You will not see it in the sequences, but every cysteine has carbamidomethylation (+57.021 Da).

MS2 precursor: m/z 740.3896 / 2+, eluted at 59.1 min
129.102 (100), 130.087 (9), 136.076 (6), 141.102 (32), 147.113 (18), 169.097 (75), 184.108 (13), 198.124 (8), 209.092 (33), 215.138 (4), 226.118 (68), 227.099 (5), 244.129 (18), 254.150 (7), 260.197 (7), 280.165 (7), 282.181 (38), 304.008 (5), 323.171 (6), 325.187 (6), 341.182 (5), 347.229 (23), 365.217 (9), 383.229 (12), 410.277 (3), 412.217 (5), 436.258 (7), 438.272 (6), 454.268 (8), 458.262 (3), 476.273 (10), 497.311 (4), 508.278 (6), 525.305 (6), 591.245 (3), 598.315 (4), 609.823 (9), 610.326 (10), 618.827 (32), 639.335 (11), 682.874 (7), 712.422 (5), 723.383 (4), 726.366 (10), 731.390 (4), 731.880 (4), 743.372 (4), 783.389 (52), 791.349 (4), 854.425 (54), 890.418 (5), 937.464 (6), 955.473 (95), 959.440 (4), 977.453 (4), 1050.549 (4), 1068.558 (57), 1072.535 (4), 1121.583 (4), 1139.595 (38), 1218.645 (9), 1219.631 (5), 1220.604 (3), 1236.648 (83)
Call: DKPALTAGSYESLK - very high
Elemental formula: C65H106N16O23
Intensity explained: 86%
Backbone bonds with an ion: 13 of 13
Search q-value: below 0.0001
Source protein: Bacterial capsule synthesis protein (capA, A0AAI8QFY6)
Protein positions: 131-144
Observed mass: 1478.765 Da
Residues whose order the peaks leave open: none
Fragment assignments: 129.10 is y1-18; 130.09 is y1-17; 136.08 is imm Y; 141.10 is int PA-28; 147.11 is y1; 169.10 is int PA; 215.14 is int LT; 226.12 is b2-18; 244.13 is b2; 260.20 is y2; 282.18 is int PAL; 323.17 is b3-18; 341.18 is b3; 347.23 is y3; 383.23 is int PALT; 410.28 is int KPAL; 412.22 is b4; 454.27 is int PALTA; 458.26 is y4-18; 476.27 is y4; 497.31 is a5; 508.28 is b5-17; 525.31 is b5; 609.82 is y12-18^2; 610.33 is y12-18^2+i; 618.83 is y12^2; 639.34 is y5; 682.87 is y13^2; 726.37 is y6; 731.39 is precursor-18^2; 731.88 is precursor-17^2; 783.39 is y7; 854.43 is y8; 937.46 is y9-18; 955.47 is y9; 1050.55 is y10-18; 1068.56 is y10; 1121.58 is y11-18; 1139.60 is y11; 1218.65 is y12-18; 1219.63 is y12-17; 1236.65 is y12

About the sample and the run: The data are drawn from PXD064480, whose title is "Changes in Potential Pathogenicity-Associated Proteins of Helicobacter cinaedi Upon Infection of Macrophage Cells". Sample: Helicobacter cinaedi CCUG 18818 = ATCC BAA-847. Proteome of Helicobacter cinaedi strain BAA-847 was profiled under standard culture conditions and after 24 h infection of M1-type macrophages derived from donor blood, to find proteins linked to pathogenicity and foam cell formation. The sample: strain: ATCC BAA-847. Proteins were cut into peptides with trypsin. Mass spectrometer: Q Exactive HF.